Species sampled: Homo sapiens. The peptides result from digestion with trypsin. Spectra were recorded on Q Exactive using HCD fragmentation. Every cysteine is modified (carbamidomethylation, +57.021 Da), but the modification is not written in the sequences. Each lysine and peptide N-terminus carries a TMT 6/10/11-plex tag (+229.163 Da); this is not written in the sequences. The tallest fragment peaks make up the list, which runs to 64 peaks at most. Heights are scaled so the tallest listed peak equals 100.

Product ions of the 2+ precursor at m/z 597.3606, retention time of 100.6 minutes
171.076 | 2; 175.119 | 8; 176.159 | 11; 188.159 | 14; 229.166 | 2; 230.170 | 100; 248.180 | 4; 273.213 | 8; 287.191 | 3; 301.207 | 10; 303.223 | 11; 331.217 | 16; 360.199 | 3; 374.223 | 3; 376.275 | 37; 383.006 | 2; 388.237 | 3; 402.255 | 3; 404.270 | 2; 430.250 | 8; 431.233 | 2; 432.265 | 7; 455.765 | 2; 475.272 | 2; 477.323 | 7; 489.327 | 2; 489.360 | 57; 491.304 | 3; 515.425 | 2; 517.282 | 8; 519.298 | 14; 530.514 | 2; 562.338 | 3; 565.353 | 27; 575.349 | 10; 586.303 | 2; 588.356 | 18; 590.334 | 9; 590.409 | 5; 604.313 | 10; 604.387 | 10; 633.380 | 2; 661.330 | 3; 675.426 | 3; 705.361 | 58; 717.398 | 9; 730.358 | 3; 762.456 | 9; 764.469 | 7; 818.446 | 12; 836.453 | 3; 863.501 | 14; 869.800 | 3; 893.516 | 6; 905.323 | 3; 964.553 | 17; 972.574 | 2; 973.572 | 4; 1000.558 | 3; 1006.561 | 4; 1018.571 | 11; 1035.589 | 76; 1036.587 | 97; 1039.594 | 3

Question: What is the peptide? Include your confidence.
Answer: TASTDLK
Posterior probability: 0.85

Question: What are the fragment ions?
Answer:
- tag ion, 230.170
- a1, 303.223
- b1, 331.217
- y1, 376.275
- b2, 402.255
- y2, 489.360
- a4, 562.338
- precursor-H2O++, 588.356
- b4, 590.334
- y3, 604.387
- b5, 705.361
- b6, 818.446
- y6, 863.501

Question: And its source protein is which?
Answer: Rab11 family-interacting protein 1 (RAB11FIP1, Q6WKZ4), residues 278 to 284.

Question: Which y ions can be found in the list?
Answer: y1, y2, y3 and y6.

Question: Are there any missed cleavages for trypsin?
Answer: There are none.